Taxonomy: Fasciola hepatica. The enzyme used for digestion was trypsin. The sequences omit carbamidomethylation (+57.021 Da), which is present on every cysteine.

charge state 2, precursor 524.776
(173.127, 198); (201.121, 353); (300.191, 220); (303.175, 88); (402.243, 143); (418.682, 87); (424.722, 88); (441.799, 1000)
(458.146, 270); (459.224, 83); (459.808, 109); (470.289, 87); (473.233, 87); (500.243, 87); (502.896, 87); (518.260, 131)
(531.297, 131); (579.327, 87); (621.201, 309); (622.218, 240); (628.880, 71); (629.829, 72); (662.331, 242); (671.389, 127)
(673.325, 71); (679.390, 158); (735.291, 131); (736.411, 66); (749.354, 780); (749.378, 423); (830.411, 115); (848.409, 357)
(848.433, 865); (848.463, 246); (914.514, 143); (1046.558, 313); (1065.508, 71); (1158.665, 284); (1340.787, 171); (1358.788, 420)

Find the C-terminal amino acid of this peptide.
It is arginine (R).

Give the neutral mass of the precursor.
1047.537 Da = 2 × (m/z − 1.00728).

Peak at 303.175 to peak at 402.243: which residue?
They sit 99.068 apart, and that matches valine (V) (residue mass 99.068).

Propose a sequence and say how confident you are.
SLVSMEVQR
Confidence: 0.99

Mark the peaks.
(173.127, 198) a2; (201.121, 353) b2; (300.191, 220) b3; (303.175, 88) y2; (402.243, 143) y3; (418.682, 87) unknown; (424.722, 88) y7^2; (441.799, 1000) unknown
(458.146, 270) unknown; (459.224, 83) unknown; (459.808, 109) unknown; (470.289, 87) unknown; (473.233, 87) unknown; (500.243, 87) b5-H2O; (502.896, 87) unknown; (518.260, 131) b5
(531.297, 131) y4; (579.327, 87) unknown; (621.201, 309) unknown; (622.218, 240) unknown; (628.880, 71) unknown; (629.829, 72) unknown; (662.331, 242) y5; (671.389, 127) unknown
(673.325, 71) unknown; (679.390, 158) unknown; (735.291, 131) unknown; (736.411, 66) unknown; (749.354, 780) y6; (749.378, 423) unknown; (830.411, 115) y7-H2O; (848.409, 357) unknown
(848.433, 865) y7; (848.463, 246) unknown; (914.514, 143) unknown; (1046.558, 313) unknown; (1065.508, 71) unknown; (1158.665, 284) unknown; (1340.787, 171) unknown; (1358.788, 420) unknown

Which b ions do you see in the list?
b2, b3 and b5.